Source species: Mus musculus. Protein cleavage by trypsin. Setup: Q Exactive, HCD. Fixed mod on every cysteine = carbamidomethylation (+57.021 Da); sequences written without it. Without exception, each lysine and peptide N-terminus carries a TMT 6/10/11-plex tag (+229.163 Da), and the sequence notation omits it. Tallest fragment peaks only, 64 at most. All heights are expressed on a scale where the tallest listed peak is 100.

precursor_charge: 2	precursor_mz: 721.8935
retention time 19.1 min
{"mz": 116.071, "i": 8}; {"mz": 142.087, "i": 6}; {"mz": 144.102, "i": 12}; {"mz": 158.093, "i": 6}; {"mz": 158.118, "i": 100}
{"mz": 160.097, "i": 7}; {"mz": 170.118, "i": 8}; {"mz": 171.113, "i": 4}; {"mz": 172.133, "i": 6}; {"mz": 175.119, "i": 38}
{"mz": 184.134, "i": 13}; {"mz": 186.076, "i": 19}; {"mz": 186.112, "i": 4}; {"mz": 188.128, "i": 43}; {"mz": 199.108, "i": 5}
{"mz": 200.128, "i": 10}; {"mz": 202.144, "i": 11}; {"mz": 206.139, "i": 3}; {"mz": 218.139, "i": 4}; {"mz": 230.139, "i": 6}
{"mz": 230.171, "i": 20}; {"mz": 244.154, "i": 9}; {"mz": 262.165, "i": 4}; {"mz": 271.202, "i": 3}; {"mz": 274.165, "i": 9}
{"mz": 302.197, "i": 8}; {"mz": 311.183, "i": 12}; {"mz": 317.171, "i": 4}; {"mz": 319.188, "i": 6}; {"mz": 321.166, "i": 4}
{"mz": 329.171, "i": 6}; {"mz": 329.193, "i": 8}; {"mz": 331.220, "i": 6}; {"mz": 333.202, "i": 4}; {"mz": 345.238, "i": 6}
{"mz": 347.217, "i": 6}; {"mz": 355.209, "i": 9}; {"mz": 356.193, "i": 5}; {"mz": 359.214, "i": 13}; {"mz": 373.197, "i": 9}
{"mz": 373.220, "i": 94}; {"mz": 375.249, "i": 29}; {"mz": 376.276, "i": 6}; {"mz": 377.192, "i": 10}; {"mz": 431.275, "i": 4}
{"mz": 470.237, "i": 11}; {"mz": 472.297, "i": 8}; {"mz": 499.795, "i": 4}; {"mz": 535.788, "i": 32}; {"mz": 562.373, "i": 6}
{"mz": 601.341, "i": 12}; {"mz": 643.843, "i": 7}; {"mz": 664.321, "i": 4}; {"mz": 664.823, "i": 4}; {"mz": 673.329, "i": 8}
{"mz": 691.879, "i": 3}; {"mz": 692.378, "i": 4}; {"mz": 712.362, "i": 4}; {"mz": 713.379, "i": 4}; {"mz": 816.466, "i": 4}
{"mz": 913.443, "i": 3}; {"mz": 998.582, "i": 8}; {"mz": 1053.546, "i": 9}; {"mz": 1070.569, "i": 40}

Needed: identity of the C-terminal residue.
R (arginine).

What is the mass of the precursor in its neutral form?
It comes to 1441.772 Da, via (m/z − 1.00728) × 2.

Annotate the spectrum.
- 175.119: y1 +R
- 373.220: y3 +PT
- 359.214: b1 +E
- 472.297: b2 +L
- 601.341: b3 +E
- 1070.569: b7
- 535.788: b7^2
- 158.093: y1-NH3
- 355.209: y3-H2O
- 356.193: y3-NH3
- 470.237: y4-H2O
- 1053.546: b7-NH3
- 331.220: a1
- 713.379: precursor-NH3^2
- 230.171: intact tag

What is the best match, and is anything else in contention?
ELETRPDPTR, 0.95

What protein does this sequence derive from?
Myeloid differentiation primary response protein MyD88 (Myd88, P22366), residues 63 to 72.

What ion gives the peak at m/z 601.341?
The annotation at m/z 601.341 is b3, which stands for the first 3 residues (ELE), charge 1+.

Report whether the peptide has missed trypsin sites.
It has none.

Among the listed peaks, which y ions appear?
y1 and y3.